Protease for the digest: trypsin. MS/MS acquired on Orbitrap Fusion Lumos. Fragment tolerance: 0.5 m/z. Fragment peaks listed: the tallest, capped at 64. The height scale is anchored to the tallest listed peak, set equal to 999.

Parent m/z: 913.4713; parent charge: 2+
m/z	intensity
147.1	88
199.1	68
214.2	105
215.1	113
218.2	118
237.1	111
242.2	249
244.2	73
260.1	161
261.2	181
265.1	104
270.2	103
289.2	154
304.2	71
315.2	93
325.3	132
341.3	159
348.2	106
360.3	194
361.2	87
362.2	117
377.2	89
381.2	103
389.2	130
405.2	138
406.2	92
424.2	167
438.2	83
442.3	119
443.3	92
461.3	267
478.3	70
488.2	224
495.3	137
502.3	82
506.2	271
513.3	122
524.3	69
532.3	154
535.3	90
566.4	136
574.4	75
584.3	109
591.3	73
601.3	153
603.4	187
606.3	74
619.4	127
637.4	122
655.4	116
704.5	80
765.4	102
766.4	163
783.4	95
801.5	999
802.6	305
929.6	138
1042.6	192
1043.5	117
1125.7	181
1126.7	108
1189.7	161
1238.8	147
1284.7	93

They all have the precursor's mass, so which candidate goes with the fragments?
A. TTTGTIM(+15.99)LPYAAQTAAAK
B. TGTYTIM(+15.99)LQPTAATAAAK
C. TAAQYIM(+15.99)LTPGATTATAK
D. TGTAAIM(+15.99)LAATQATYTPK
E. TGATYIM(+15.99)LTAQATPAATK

B - TGTYTIM(+15.99)LQPTAATAAAK. The counts of b and y ions that match are 7 for A, 16 for B, 4 for C, 4 for D and 2 for E.

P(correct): 0.99
Peak labels: 147.1 (y(1) +K); 218.2 (y(2) +A); 289.2 (y(3) +A); 360.3 (y(4) +A); 461.3 (y(5) +T); 532.3 (y(6) +A); 603.4 (y(7) +A); 704.5 (y(8) +T); 801.5 (y(9) +P); 929.6 (y(10) +Q); 1042.6 (y(11) +L); 1189.7 (y(12) +M(+15.99)); 260.1 (b(3) +TGT); 524.3 (b(5) +YT); 637.4 (b(6) +I); 783.4 (y(9)-18); 1284.7 (y(13)-18); 242.2 (b(3)-18); 405.2 (b(4)-18); 506.2 (b(5)-18); 619.4 (b(6)-18); 766.4 (b(7)-18); 802.6 (y(9) iso1); 1043.5 (y(11) iso1)